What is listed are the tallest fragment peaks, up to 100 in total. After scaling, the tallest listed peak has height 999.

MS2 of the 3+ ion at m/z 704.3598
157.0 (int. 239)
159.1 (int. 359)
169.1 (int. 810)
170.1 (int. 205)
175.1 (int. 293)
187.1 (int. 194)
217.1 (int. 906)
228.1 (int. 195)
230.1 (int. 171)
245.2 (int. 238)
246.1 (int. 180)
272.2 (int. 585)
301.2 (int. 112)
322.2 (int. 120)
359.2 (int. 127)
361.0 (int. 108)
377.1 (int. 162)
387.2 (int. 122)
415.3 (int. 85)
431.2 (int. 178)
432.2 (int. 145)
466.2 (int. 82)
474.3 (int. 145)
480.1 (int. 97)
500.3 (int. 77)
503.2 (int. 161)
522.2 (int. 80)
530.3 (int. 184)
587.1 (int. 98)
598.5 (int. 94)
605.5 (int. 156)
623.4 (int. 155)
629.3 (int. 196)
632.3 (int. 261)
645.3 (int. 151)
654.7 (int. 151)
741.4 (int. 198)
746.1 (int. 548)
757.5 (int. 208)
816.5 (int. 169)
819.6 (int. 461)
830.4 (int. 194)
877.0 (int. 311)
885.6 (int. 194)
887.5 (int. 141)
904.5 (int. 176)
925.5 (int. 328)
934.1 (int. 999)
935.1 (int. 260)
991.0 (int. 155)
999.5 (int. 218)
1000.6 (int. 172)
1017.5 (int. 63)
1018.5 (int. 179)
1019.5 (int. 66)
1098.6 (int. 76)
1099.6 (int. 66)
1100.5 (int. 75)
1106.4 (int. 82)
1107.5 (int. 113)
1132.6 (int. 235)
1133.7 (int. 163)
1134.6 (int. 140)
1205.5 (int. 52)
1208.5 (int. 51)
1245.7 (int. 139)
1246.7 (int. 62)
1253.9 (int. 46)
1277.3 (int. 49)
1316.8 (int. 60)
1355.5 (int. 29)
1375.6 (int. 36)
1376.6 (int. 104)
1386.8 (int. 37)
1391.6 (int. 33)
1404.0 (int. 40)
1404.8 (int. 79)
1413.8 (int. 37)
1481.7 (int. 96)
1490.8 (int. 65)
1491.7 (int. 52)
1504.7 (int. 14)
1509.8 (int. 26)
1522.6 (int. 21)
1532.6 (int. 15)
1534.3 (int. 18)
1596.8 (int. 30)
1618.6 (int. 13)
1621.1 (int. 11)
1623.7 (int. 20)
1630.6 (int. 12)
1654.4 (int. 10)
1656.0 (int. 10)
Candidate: LMNDFSSALNNFQVVQRK - high
Mass error: -2.5 ppm | Share of listed intensity explained: 42% | Bonds covered: 15 of 17 | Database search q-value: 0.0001 | Taxon: Mus musculus | Order not shown by the fragments: Q16-K18
Assignments:
- a2, 217.1
- b2, 245.2
- b3, 359.2
- y3, 431.2
- b4, 474.3
- y4, 530.3
- y10^2, 623.4
- y5, 629.3
- y13^2, 746.1
- y6, 757.5
- y14^2, 819.6
- y15^2, 877.0
- y7-NH3, 887.5
- y7, 904.5
- y16^2, 934.1
- y17^2, 999.5
- y8, 1018.5
- y8 13C, 1019.5
- y9, 1132.6
- y9 13C, 1133.7
- y10, 1245.7
- y10 13C, 1246.7
- y11, 1316.8
- y12, 1404.0
- y13, 1490.8
- y13 13C, 1491.7

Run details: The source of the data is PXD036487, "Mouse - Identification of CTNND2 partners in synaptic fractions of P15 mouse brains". Sample source (organism): Mus musculus. Protein cleavage by trypsin. Acquired on Orbitrap Fusion with HCD. The fragment scans are low resolution (about ±0.5 m/z).